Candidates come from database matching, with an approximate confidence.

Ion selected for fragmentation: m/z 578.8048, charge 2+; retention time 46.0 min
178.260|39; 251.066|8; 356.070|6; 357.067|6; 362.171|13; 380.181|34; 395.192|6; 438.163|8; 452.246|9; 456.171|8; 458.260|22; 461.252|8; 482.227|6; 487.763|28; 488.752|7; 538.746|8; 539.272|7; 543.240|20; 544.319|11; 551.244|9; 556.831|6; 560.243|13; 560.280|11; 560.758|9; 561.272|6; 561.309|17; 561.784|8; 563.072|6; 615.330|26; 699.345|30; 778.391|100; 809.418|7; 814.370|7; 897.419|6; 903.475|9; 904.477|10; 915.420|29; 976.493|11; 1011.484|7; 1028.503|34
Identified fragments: 699.345 y6 | 814.370 y7 +D | 915.420 y8 +T | 1028.503 y9 +L | 458.260 b4 | 809.418 b7 +FGF | 1011.484 y9-17
ID: KLTDFGFSNK
Match confidence: 0.99
Modifications: none
Elemental formula: C53H81N13O16
Mass error: +2.3 ppm
Bond coverage: 5 of 9
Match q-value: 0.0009
From protein: SNF-related serine/threonine-protein kinase (SNRK, Q9NRH2)
Residues: 155-164
Neutral mass: 1155.595 Da
Order taken from the database: F5-F7, S8-K10

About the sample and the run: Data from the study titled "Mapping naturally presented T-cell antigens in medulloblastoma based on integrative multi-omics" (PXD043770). Origin (species): Homo sapiens. Sample conditions: material: brain tumor tissue; clinical group: medulloblastoma; extract: HLA class I immunoprecipitation (W6/32). No protease step here; the peptides were measured undigested. Spectra from Orbitrap Fusion Lumos, fragmentation method CID.